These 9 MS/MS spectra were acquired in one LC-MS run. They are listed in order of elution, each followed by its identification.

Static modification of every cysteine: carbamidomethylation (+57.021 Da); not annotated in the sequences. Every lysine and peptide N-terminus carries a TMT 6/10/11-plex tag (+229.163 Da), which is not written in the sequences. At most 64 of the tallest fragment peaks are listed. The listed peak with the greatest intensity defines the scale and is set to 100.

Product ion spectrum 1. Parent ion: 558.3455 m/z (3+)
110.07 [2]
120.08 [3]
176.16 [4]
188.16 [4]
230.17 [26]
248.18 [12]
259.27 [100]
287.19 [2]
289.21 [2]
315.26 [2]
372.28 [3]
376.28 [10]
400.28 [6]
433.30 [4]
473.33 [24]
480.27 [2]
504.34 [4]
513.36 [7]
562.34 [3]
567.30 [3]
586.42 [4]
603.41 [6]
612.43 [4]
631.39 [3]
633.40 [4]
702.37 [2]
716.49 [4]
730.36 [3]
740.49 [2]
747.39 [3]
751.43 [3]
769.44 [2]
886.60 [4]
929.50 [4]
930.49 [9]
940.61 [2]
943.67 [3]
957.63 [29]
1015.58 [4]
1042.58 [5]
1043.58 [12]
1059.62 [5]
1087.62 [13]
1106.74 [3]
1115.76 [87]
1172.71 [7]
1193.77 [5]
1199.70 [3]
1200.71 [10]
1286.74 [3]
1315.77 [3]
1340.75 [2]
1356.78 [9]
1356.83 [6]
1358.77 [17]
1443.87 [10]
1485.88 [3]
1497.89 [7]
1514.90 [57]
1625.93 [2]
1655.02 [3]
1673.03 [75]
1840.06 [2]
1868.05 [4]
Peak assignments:
mz,ion
376.28,y1
473.33,y2
586.42,y3
943.67,y4
1106.74,y5
1193.77,y6
1356.83,y7
480.27,b2
567.30,b3
730.36,b4
1087.62,b5
1200.71,b6
289.21,a1
702.37,a4
1059.62,a5
1172.71,a6
1673.03,prec
230.17,whole tag
Proposed sequence: SYSYKLPK
Match confidence: very likely
Runners-up: none close
PTMs: only the fixed ones

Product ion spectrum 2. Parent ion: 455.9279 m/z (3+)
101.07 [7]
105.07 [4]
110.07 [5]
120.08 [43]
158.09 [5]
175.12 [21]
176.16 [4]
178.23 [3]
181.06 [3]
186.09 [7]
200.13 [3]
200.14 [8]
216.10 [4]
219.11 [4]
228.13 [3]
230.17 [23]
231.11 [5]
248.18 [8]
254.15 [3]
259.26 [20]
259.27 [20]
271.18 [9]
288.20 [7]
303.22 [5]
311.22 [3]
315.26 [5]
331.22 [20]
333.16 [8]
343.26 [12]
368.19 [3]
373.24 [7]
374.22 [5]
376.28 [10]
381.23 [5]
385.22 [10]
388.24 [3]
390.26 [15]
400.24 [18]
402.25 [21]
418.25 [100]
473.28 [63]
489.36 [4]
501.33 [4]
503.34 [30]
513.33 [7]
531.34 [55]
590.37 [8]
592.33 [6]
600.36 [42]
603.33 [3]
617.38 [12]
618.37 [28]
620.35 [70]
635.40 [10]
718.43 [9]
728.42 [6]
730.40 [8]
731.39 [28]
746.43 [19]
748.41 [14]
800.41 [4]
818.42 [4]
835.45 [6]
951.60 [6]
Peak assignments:
mz,ion
175.12,y1
288.20,y2
402.25,y3
473.28,y4
620.35,y5
748.41,y6
835.45,y7
331.22,b1
418.25,b2
531.34,b3
618.37,b4
746.43,b5
158.09,y1-17
271.18,y2-17
385.22,y3-17
603.33,y5-17
731.39,y6-17
818.42,y7-17
400.24,b2-18
513.33,b3-18
600.36,b4-18
728.42,b5-18
303.22,a1
390.26,a2
503.34,a3
590.37,a4
718.43,a5
186.09,internal-AN
200.14,internal-NI-28
216.10,internal-SQ
219.11,internal-FA
228.13,internal-NI
333.16,internal-FAN
101.07,imm. Q
120.08,imm. F
230.17,whole tag
Proposed sequence: TSLSQFANIR
Match confidence: near certain
Runners-up: none close
PTMs: only the fixed ones

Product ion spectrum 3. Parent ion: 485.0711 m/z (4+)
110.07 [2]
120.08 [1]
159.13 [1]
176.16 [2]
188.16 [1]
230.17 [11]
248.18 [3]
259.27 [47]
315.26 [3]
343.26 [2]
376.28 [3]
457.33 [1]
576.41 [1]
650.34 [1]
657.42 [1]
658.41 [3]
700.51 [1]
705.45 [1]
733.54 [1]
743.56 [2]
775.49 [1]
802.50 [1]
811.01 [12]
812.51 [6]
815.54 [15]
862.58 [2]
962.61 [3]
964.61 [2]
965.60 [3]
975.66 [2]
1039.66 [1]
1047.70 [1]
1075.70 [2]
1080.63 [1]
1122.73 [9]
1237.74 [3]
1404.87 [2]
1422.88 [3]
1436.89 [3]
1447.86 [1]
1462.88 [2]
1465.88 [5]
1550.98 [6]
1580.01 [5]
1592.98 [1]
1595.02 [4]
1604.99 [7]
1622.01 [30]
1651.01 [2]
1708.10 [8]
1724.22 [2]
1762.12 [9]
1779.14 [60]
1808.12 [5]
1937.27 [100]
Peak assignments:
mz,ion
376.28,y1
733.54,y2
862.58,y3
975.66,y4
1122.73,y5
1595.02,y7
343.26,b1
700.51,b2
815.54,b3
962.61,b4
1075.70,b5
315.26,a1
1047.70,a5
1937.27,prec
120.08,imm. F
230.17,whole tag
Proposed sequence: IKDFIEKK
Match confidence: very likely
Runners-up: none close
PTMs: only the fixed ones

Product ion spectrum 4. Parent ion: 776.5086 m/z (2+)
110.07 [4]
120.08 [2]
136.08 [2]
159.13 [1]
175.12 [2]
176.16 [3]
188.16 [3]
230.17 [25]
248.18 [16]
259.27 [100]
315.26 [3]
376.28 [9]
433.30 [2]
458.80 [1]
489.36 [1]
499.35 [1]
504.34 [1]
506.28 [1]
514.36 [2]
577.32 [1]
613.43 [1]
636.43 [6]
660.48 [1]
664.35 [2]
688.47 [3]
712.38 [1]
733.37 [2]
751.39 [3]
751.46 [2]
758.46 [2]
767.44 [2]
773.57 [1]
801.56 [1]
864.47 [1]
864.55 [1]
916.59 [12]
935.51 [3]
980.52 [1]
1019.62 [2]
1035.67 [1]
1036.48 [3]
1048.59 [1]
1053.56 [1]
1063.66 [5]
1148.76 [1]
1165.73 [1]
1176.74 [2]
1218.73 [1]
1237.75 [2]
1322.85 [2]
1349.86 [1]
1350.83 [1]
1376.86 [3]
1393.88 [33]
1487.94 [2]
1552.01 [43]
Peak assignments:
mz,ion
376.28,y1
489.36,y2
636.43,y3
751.46,y4
864.55,y5
688.47,b2
801.56,b3
916.59,b4
458.80,b4^2
1063.66,b5
1176.74,b6
660.48,a2
773.57,a3
1035.67,a5
1552.01,prec
120.08,imm. F
230.17,whole tag
Proposed sequence: TKLDFLK
Match confidence: very likely
Runners-up: none close
PTMs: only the fixed ones

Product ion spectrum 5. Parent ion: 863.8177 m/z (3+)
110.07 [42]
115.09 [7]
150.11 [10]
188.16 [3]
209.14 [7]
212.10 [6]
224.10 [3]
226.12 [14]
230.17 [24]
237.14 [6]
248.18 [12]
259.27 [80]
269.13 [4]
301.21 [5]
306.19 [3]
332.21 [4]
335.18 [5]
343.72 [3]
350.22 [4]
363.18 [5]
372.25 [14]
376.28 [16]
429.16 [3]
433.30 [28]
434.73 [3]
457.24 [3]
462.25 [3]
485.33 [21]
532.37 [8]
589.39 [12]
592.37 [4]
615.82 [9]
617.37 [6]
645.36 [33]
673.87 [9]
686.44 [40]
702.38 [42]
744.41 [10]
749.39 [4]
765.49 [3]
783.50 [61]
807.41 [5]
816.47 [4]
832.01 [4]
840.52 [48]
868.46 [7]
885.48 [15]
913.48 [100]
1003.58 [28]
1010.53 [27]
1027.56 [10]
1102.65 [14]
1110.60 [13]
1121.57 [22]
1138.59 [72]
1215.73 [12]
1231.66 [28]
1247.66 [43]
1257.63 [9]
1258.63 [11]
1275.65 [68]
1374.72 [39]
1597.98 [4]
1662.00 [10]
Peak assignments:
mz,ion
376.28,y1
433.30,y2
532.37,y3
589.39,y4
686.44,y5
343.72,y5^2
783.50,y6
840.52,y7
1003.58,y8
1102.65,y9
1215.73,y10
301.21,b1
372.25,b2
485.33,b3
645.36,b4
702.38,b5
913.48,b7
1010.53,b8
1138.59,b9
1275.65,b10
1374.72,b11
744.41,b12^2
1121.57,b9-17
1258.63,b10-17
617.37,a4
885.48,a7
1110.60,a9
1247.66,a10
209.14,internal-HV-28
212.10,internal-PN
226.12,internal-PQ
237.14,internal-HV
269.13,internal-GPN
350.22,internal-HVI
363.18,internal-PQH
429.16,internal-CGPN
462.25,internal-PQHV
110.07,imm. H
230.17,whole tag
Proposed sequence: AALCGPNPQHVIVYGPPGVGK
Match confidence: near certain
Runners-up: none close
PTMs: only the fixed ones

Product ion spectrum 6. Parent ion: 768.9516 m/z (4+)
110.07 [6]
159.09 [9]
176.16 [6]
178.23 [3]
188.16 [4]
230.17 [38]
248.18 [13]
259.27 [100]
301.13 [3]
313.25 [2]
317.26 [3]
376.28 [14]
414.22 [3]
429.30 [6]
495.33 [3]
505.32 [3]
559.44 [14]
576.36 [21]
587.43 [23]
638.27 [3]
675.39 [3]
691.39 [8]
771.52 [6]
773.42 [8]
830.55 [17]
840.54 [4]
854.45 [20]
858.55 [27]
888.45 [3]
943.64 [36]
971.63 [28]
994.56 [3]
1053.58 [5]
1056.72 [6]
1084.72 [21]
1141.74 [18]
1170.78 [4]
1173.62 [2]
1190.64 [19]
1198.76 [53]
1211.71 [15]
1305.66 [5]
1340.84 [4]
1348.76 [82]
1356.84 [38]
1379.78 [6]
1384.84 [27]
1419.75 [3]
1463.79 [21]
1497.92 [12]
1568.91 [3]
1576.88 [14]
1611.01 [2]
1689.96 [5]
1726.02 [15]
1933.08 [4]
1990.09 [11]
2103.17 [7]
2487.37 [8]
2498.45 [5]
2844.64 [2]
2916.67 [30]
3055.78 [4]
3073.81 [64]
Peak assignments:
mz,ion
376.28,y1
505.32,y2
576.36,y3
691.39,y4
854.45,y5
1211.71,y6
1348.76,y7
587.43,b1
771.52,b3
858.55,b4
971.63,b5
1084.72,b6
1141.74,b7
1198.76,b8
1384.84,b9
1497.92,b10
1611.01,b11
840.54,b4-18
559.44,a1
830.55,a4
943.64,a5
1056.72,a6
1356.84,a9
301.13,internal-GGW
414.22,internal-LGGW
495.33,internal-HK
773.42,internal-HKYD
110.07,imm. H
159.09,imm. W
230.17,whole tag
Proposed sequence: KPSSILGGWIINHKYDAEK
Match confidence: very likely
Runners-up: none close
PTMs: only the fixed ones

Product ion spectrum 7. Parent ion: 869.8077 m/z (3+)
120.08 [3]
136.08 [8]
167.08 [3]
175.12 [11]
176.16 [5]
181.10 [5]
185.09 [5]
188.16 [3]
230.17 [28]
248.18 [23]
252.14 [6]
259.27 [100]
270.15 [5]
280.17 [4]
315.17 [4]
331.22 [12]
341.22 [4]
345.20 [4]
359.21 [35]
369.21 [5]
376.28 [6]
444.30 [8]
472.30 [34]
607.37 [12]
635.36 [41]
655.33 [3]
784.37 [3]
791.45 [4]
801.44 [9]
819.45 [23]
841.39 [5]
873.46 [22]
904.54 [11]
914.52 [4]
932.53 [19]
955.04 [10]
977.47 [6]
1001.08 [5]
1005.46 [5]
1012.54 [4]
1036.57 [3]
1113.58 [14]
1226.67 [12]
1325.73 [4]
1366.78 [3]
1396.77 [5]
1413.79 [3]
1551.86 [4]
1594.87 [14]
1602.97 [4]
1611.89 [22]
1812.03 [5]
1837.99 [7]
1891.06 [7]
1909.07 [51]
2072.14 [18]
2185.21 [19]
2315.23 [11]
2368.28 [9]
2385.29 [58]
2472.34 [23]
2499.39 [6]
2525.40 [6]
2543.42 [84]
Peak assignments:
mz,ion
175.12,y1
359.21,b1
472.30,b2
635.36,b3
819.45,b5
932.53,b6
873.46,y8-64
1413.79,y13-64
1812.03,y17-64
1909.07,y18-64
2072.14,y19-64
2185.21,y20-64
801.44,b5-18
914.52,b6-18
331.22,a1
444.30,a2
607.37,a3
791.45,a5
904.54,a6
252.14,internal-PTA-18
270.15,internal-PTA
369.21,internal-PTAV
120.08,imm. F
136.08,imm. Y
230.17,whole tag
Proposed sequence: ELYPSIPTAVITRPNFGM(ox)LSR
Match confidence: very likely
Runners-up: none close
PTMs: oxidation on M18

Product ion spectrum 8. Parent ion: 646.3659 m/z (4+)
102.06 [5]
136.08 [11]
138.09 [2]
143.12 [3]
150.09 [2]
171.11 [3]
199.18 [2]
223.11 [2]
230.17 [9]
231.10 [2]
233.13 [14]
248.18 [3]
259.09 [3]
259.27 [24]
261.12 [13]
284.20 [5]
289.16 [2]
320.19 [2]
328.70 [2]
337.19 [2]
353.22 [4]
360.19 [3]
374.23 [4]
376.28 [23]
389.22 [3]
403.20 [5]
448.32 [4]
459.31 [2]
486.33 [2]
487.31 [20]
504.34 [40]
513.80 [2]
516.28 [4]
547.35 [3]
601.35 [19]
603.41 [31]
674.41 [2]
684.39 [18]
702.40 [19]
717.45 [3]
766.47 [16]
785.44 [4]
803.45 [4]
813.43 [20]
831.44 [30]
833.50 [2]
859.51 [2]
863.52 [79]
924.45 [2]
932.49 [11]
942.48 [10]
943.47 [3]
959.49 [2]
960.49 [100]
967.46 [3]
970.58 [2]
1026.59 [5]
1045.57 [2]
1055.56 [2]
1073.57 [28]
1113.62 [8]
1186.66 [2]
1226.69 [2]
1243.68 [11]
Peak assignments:
mz,ion
376.28,y1
504.34,y2
603.41,y3
766.47,y4
863.52,y5
1026.59,y6
513.80,y6^2
1113.62,y7
374.23,b2
487.31,b3
601.35,b4
702.40,b5
831.44,b6
960.49,b7
1073.57,b8
1186.66,b9
1243.68,b10
486.33,y2-18
684.39,b5-18
813.43,b6-18
942.48,b7-18
943.47,b7-17
1055.56,b8-18
459.31,a3
674.41,a5
803.45,a6
932.49,a7
1045.57,a8
143.12,internal-GL-28
171.11,internal-GL
231.10,internal-TE
233.13,internal-YP-28
259.09,internal-EE
261.12,internal-YP
284.20,internal-ILG
360.19,internal-PYV
102.06,imm. E
136.08,imm. Y
230.17,whole tag
Proposed sequence: SGLNTEEILGLLSYPYVQK
Match confidence: near certain
Runners-up: none close
PTMs: only the fixed ones

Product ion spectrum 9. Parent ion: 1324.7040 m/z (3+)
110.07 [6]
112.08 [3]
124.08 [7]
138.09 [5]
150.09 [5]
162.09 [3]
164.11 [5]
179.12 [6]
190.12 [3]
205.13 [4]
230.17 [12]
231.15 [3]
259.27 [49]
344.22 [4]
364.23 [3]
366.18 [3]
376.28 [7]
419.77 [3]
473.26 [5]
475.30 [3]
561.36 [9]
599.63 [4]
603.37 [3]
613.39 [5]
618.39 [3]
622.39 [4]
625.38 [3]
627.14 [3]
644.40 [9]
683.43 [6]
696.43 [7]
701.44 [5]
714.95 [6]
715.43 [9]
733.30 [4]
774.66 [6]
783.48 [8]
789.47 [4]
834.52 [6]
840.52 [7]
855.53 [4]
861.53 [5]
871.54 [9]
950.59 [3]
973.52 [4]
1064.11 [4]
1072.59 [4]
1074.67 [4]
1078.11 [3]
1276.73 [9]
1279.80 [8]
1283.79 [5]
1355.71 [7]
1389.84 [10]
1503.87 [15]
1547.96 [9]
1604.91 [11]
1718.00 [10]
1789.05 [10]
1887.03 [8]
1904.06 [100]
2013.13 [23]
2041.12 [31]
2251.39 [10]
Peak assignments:
mz,ion
376.28,y1
561.36,y3
344.22,b1
473.26,b2
1276.73,b7
1503.87,b9
1604.91,b10
1718.00,b11
1904.06,b13
2041.12,b14
644.40,y4-64
715.43,y5-64
973.52,y7-64
1072.59,y8-64
1355.71,y11-64
1887.03,b13-17
2013.13,a14
366.18,internal-DHL
110.07,imm. H
230.17,whole tag
Proposed sequence: NEGFKELLNTLADHLLANTPADVEEAM(ox)GQK
Match confidence: very likely
Runners-up: none close
PTMs: oxidation on M27

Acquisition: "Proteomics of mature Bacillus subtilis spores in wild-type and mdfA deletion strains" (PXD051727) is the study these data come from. organism=Bacillus subtilis PY79. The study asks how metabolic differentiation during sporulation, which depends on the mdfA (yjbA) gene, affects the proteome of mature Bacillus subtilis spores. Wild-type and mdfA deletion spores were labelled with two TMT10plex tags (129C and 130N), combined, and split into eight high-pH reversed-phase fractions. Experimental condition: strain: PY79; material: mature spores; extract: high pH reversed-phase peptide fraction; fraction: 7. Digestion protease: trypsin. Spectrometer: Orbitrap Fusion.